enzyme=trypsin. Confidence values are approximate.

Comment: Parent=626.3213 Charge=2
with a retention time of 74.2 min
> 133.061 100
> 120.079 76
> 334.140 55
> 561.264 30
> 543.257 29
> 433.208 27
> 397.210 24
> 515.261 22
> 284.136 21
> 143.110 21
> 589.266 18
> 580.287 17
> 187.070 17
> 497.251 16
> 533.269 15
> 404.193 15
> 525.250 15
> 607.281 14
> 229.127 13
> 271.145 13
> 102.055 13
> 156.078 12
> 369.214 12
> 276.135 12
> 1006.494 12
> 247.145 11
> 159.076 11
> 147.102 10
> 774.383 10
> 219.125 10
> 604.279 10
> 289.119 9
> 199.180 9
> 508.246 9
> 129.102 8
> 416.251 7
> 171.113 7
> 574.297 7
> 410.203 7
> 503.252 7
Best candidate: DAFVFQQLGIN, probability 0.99
Theoretical neutral mass: 1250.6295 Da
Bonds covered: 7 of 10
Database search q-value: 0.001
Order not shown by the fragments: D1-A2, L8-G9
Peak assignments:
120.079  Imm-F
133.061  y1
159.076  a2
171.113  internal LG
187.070  b2
247.145  internal FV
276.135  internal FQ
334.140  b3
404.193  internal FQQ
416.251  y4
433.208  b4
580.287  b5
1006.494  b9